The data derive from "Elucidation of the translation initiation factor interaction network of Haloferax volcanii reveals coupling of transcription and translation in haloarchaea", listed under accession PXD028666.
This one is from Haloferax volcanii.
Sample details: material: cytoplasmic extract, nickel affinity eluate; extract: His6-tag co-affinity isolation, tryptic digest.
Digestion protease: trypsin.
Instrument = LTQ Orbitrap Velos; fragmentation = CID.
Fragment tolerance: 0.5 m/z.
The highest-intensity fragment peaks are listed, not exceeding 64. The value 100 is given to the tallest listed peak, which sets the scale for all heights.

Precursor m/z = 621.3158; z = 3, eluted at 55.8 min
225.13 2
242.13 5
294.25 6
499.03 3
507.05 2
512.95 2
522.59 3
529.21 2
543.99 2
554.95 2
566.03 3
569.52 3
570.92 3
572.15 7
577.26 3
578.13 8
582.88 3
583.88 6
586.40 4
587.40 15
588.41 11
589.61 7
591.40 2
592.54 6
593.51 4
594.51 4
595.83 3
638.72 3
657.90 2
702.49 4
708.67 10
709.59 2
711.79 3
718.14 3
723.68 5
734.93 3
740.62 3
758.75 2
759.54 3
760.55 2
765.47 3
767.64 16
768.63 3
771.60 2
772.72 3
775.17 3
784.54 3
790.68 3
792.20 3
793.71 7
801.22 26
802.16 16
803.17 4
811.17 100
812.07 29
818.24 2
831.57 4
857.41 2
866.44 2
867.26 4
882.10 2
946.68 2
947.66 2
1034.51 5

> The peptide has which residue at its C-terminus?
That is arginine (R).

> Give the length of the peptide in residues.
Its length is 17 residues.

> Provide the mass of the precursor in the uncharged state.
Taking the proton mass 1.00728 off the m/z and then multiplying by 3 gives 1860.926 Da.

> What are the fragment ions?
242.13 b2+
587.40 y5+
767.64 y14++
811.17 y15++
831.57 y7+

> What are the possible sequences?
#1 LQSSTGKTLDEDPMLAR	almost certain

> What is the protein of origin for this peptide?
AAA family ATPase (FQA18_00705, A0A558GFI9), residues 43 to 59.

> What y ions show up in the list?
y5, y7, y14 and y15.

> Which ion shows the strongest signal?
It is y15++ at m/z 811.17: the last 15 residues (SSTGKTLDEDPMLAR), charge 2+.

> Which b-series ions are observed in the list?
b2.